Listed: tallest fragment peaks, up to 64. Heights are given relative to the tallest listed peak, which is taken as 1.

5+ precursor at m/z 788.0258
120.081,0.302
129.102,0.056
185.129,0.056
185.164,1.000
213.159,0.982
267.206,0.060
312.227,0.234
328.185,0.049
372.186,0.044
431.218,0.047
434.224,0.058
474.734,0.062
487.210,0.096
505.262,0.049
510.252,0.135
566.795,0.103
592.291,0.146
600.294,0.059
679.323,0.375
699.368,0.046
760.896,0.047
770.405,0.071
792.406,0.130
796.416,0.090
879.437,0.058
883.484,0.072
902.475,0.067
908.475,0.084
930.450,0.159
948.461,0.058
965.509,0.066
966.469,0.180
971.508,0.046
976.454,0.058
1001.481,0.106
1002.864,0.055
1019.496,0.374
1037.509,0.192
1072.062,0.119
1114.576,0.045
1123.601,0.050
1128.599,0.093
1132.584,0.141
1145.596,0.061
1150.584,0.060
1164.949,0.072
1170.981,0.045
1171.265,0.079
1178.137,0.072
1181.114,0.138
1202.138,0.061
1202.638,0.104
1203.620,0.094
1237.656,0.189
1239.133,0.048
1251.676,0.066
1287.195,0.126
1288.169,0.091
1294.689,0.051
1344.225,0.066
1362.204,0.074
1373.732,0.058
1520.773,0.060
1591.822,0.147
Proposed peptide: VLVLDSGNLIAVPDKNYIRPEIFFALASSLSSASAEK with an M+1 precursor
Reliability: likely
Next best: VLVLDSGN(deam)LIAVPDKNYIRPEIFFALASSLSSASAEK, unlikely; VLVLDSGNLIAVPDKN(deam)YIRPEIFFALASSLSSASAEK, unlikely
Protein: Interleukin-37 (IL37, Q9NZH6)
Ions assigned (top candidate): 120.08 imm(F), 129.10 y(1)-H2O, 185.13 internal-IA, 185.16 a(2), 213.16 b(2), 312.23 b(3), 328.19 internal-VLD, 372.19 internal-SGNL, 431.22 y(9)-H2O++, 434.22 y(4), 474.73 y(10)-H2O++, 505.26 y(5), 510.25 y(11)-H2O++, 566.80 y(12)-H2O++, 592.29 y(6), 679.32 y(7), 792.41 y(8), 879.44 y(9), 948.46 y(10)-H2O, 966.47 y(10), 1019.50 y(11)-H2O, 1037.51 y(11), 1150.58 y(12), 1203.62 y(13)-H2O, 1362.20 y(25)-H2O++

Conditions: Species sampled: Homo sapiens. Enzyme used for proteolysis: trypsin. Method used for fragmentation: HCD.